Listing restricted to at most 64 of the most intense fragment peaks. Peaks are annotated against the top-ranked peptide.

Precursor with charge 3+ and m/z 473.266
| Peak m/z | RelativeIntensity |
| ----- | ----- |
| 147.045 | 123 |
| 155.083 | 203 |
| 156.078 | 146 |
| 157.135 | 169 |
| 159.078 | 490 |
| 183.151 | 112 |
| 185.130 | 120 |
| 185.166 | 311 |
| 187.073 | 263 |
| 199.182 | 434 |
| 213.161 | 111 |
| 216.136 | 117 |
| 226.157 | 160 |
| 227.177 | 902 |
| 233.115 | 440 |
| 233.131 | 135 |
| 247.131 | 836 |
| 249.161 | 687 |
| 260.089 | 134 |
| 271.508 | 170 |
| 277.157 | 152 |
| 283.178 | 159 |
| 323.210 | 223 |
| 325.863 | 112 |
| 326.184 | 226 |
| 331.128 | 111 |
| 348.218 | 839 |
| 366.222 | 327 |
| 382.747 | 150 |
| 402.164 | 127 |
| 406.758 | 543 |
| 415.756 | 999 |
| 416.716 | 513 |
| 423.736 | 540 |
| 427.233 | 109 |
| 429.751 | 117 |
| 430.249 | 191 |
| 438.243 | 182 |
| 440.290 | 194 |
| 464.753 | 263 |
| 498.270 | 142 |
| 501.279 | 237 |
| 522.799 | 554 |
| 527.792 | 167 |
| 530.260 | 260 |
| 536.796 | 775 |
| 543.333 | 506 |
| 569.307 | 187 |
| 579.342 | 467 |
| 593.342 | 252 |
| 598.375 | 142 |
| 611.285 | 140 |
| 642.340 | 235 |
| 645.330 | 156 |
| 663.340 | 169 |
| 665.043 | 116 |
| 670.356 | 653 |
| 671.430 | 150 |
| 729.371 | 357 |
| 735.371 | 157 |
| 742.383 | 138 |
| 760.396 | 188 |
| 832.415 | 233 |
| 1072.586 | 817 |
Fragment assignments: 233.115 y2 | 155.083 b2 | 283.178 b3 | 430.249 b4 | 543.333 b5 | 671.430 b6 | 501.279 b10^2 | 1072.586 b11 | 536.796 b11^2 | 593.342 b12^2 | 527.792 b11-18^2 | 260.089 SGD internal | 331.128 SGDA internal
Best candidate: GPKFLKSGDAAIVD
Certainty: confident
Modifications: none; Molecular formula: C64H104N16O20; Calculated mass: 1416.7613 Da; Bonds covered: 8 of 13

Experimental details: organism=Homo sapiens. Experimental condition: strain: Karpas-1106P; material: cells (cell line); health: primary mediastinal large B-cell lymphoma; extract: HLA class-I bound peptides (W6/32 immunopurification). Proteolytic digestion was not part of the sample preparation. Recorded with HCD fragmentation (instrument: Q Exactive).